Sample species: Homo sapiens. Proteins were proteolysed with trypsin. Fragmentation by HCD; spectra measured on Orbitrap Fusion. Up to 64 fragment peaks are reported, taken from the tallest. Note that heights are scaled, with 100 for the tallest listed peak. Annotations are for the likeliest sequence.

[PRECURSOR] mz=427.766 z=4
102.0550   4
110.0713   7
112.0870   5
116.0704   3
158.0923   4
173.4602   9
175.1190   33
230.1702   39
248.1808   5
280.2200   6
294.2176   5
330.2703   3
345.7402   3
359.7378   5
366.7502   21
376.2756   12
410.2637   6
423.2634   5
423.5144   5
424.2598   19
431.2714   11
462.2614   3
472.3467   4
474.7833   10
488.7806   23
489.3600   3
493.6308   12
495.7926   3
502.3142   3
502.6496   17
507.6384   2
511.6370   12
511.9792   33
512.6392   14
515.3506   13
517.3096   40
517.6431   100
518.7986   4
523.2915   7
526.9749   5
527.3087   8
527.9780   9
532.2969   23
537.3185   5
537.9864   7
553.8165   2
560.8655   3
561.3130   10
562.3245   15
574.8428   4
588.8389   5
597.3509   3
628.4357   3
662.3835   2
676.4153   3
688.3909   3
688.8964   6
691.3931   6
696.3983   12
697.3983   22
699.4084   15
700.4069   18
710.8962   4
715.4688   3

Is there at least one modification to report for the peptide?
Yes, it has a TMT 6/10/11-plex tag on the N-terminus, a TMT 6/10/11-plex tag on K1 and a TMT 6/10/11-plex tag on K7.

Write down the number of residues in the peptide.
The peptide has 8 residues.

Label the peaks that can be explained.
230.1702 = tag ion, 175.1190 = y1, 511.9792 = b7(3+), 488.7806 = b4(2+), 532.2969 = b5(2+), 366.7502 = y4(2+), 424.2598 = b3(2+), 515.3506 = y2-17, 431.2714 = y5(2+), 561.3130 = y7(2+), 523.2915 = b5-18(2+), 588.8389 = b6(2+), 359.7378 = b2(2+), 294.2176 = b1(2+), 423.2634 = precursor-18(4+), 423.5144 = precursor-18(4+) isotope, 112.0870 = Imm-R-17, 158.0923 = y1-17, 102.0550 = Imm-E, 628.4357 = y3-17, 715.4688 = y4-17, 495.7926 = y6(2+)

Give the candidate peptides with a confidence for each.
[TMT6plex]-K[TMT6plex]MEESLK[TMT6plex]R 99%

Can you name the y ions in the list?
y1, y4, y5, y6 and y7.

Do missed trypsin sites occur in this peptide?
Missed after K1 and K7; count 2.

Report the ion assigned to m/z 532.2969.
m/z 532.2969, ion b5(2+), the first 5 residues (KMEES), charge 2+.